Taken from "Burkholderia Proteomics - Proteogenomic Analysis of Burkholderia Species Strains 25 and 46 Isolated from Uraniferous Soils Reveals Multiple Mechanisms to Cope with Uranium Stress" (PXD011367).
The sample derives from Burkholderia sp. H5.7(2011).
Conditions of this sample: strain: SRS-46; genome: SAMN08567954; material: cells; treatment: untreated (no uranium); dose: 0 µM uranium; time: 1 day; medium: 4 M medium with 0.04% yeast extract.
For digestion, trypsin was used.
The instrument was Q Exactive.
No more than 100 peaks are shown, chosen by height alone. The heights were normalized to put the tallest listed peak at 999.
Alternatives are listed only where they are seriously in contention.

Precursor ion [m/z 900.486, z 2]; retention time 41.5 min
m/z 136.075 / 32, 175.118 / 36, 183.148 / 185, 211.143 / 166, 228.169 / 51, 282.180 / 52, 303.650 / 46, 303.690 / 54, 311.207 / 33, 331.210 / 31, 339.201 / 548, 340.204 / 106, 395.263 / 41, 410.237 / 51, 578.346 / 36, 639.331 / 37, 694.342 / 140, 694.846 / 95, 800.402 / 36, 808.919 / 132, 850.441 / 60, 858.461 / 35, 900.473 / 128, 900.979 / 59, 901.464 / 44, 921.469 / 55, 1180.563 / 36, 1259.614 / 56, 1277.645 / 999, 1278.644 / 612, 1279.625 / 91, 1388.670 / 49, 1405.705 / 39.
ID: ALPLQPTGTAGEYVAGVR (confidence 90%)
PTMs: none
Formula: C80H130N22O25
Matched intensity: 79%
Bonds covered: 7 of 17
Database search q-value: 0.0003
Stretches of unproven order: A1-P3, P6-T9, G11-A15, G16-V17
Ion assignments:
- y1, 175.118
- y3, 331.210
- y8, 850.441
- y9, 921.469
- y13, 1277.645
- y13(2+), 639.331
- y14, 1405.705
- b3, 282.180
- b4, 395.263
- y14-17, 1388.670
- y14-18(2+), 694.342
- int. LP-28, 183.148
- int. LP, 211.143
- int. PLQ, 339.201
- imm. Y, 136.075
- int. PLQ M+1, 340.204
- y14-18(2+) M+1, 694.846
- y13 M+1, 1278.644